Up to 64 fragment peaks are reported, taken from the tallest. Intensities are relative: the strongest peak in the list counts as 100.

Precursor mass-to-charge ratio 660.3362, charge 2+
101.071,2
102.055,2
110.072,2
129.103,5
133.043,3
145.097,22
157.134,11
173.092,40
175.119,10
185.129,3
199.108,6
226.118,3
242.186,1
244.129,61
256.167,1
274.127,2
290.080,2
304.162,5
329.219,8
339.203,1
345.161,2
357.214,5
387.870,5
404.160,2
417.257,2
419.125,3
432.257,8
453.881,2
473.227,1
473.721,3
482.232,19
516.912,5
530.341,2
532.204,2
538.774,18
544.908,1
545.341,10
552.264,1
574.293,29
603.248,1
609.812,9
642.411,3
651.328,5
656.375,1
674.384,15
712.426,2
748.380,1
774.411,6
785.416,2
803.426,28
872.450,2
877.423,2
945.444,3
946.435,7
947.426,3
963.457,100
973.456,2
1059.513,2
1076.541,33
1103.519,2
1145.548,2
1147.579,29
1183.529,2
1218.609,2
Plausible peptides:
  TAAIC[Carbamidomethyl]EELKER - confident
Modified residues: carbamidomethylation on C5; Chemical formula: C54H94N16O20S; Error: +2.1 ppm; Explained intensity: 89%; Bonds covered: 10 of 10; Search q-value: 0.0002; Source protein: Glycerol kinase (glpK, Q9KLJ9); Neutral mass: 1318.658 Da; Residues whose order the peaks leave open: none
Fragment assignments: 963.457 y7, 244.129 b3, 173.092 b2, 1076.541 y8, 1147.579 y9, 574.293 y9^2, 803.426 y6, 145.097 a2, 482.232 y7^2, 538.774 y8^2, 674.384 y5, 157.134 internal-AI-28, 175.119 y1, 545.341 y4, 609.812 y10^2, 329.219 a4, 432.257 y3, 946.435 y7-17, 304.162 y2, 357.214 b4, 651.328 parent-18^2, 945.444 y7-18, 419.125 internal-C[Carbamidomethyl]EE, 226.118 b3-18, 473.721 y7-17^2, 185.129 internal-AI, 133.043 immonium C(cam), 290.080 internal-C[Carbamidomethyl]E, 785.416 y6-18, 1145.548 b10, 1059.513 y8-17, 345.161 internal-AIC[Carbamidomethyl], 532.204 internal-IC[Carbamidomethyl]EE, 102.055 immonium E, 1218.609 y10, 242.186 internal-LK, 473.227 y7-18^2, 656.375 y5-18, 339.203 b4-18, 256.167 internal-AAI

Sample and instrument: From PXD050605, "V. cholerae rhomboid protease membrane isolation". Species of origin: Vibrio cholerae O1 biovar El Tor str. N16961. Protein cleavage by trypsin. Acquisition was done on Orbitrap Fusion Lumos.